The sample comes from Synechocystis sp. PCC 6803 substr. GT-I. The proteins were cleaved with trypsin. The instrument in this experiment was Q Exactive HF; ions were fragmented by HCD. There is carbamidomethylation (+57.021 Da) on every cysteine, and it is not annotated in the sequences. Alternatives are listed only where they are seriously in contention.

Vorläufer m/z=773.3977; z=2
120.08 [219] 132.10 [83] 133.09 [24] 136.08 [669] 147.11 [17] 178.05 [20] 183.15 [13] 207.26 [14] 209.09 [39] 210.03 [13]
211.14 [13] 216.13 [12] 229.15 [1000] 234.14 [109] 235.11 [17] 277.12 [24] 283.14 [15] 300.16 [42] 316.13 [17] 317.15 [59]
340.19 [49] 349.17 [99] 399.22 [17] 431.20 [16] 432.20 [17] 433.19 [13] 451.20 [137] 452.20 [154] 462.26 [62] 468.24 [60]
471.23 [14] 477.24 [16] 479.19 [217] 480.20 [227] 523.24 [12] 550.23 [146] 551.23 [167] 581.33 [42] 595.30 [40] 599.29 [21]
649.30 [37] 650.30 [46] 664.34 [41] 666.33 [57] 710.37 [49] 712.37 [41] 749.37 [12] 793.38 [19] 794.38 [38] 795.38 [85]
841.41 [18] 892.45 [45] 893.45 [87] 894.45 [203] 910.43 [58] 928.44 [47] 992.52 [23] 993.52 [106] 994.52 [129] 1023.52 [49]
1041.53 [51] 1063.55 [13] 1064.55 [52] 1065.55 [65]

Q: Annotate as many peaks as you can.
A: 120.08 is imm(F) | 132.10 is y1+ | 211.14 is y2-H2O+ | 229.15 is y2+ | 340.19 is y3-H2O+ | 468.24 is int. PLEQ | 471.23 is b4+ | 477.24 is int. ESLF | 581.33 is int. PLEQL | 599.29 is b5+ | 710.37 is int. PLEQLE | 712.37 is b6+ | 841.41 is b7+ | 910.43 is b8-H2O+ | 928.44 is b8+ | 1023.52 is b9-H2O+ | 1041.53 is b9+

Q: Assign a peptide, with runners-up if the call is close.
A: MPLEQLESLFEPL
How sure: 99%

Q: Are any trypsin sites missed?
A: Count: 0.

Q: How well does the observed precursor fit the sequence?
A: Against the calculated m/z of 773.3971, the error is +0.8 ppm.

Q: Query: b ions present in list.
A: b4, b5, b6, b7, b8 and b9.

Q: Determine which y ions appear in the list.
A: y1 and y2.